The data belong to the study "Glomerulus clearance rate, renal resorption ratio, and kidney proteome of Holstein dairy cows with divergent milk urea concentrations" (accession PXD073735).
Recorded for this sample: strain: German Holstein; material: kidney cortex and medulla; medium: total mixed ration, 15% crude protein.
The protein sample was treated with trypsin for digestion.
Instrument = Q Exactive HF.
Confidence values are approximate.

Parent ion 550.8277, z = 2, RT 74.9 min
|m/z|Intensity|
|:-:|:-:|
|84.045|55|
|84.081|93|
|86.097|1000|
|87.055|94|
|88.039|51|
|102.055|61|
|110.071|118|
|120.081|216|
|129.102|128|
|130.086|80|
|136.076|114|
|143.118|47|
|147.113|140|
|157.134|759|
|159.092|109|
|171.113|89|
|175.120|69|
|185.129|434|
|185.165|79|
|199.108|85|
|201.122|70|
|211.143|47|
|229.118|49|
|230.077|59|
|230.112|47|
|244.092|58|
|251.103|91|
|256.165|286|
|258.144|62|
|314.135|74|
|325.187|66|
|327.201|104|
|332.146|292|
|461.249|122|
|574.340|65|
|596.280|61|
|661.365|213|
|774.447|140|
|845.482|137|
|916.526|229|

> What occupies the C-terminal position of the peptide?
Lysine (K)

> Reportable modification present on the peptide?
Negative.

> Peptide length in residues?
10 residues in total.

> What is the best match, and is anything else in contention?
AIAALSLWQK (very strong)

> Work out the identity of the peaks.
147.113 → y(1)
461.249 → y(3)
574.340 → y(4)
661.365 → y(5)
774.447 → y(6)
845.482 → y(7)
916.526 → y(8)
185.129 → b(2)
256.165 → b(3)
327.201 → b(4)
129.102 → y(1)-H2O
130.086 → y(1)-NH3
258.144 → y(2)-NH3
157.134 → a(2)
201.122 → int(LS)
84.045 → Imm-Q-NH3
84.081 → Imm-K-NH3
86.097 → Imm-L/I
159.092 → Imm-W